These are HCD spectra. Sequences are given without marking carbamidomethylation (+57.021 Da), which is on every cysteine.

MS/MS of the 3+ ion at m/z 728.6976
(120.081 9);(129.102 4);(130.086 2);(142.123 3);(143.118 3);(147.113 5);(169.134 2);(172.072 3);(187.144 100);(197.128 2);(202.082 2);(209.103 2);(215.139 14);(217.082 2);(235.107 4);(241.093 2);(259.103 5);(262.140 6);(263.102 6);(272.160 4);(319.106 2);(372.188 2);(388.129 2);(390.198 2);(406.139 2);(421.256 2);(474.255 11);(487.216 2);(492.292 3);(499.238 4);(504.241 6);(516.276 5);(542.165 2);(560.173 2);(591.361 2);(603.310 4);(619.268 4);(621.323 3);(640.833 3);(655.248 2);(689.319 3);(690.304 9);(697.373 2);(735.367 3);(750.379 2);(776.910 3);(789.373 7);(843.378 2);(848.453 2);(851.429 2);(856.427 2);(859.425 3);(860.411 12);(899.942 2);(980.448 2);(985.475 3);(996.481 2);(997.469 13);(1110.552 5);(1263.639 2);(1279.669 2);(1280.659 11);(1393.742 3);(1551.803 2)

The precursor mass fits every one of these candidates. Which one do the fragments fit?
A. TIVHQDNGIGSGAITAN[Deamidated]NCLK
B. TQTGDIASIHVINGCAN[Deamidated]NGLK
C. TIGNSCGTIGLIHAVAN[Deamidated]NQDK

Option C. b and y ions with a match: 3 for A, 1 for B and 21 for C.

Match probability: 95%
Peak labels:
| m/z | ion |
|---|---|
| 187.144 | a2 |
| 215.139 | b2 |
| 997.469 | y9 |
| 860.411 | y8 |
| 1280.659 | y12 |
| 690.304 | y6 |
| 789.373 | y7 |
| 262.140 | y2 |
| 504.241 | y4 |
| 1110.552 | y10 |
| 259.103 | GNS internal |
| 147.113 | y1 |
| 619.268 | y5 |
| 272.160 | b3 |
| 499.238 | y9++ |
| 129.102 | y1-H2O |
| 985.475 | y19++ |
| 640.833 | y12++ |
| 172.072 | GN internal |
| 1393.742 | y13 |
| 319.106 | CGT internal |
| 421.256 | GLIH internal |
| 130.086 | y1-NH3 |
| 856.427 | y16++ |
| 697.373 | y13++ |
| 899.942 | y17++ |
| 980.448 | y9-NH3 |
| 209.103 | HA internal |
| 406.139 | SCGT internal |
| 241.093 | GNS-H2O internal |
| 202.082 | NS internal |
| 372.188 | y3-H2O |
| 1263.639 | y12-NH3 |
| 487.216 | y4-NH3 |
| 843.378 | y8-NH3 |
| 1551.803 | y15 |
| 390.198 | y3 |
| 197.128 | b2-H2O |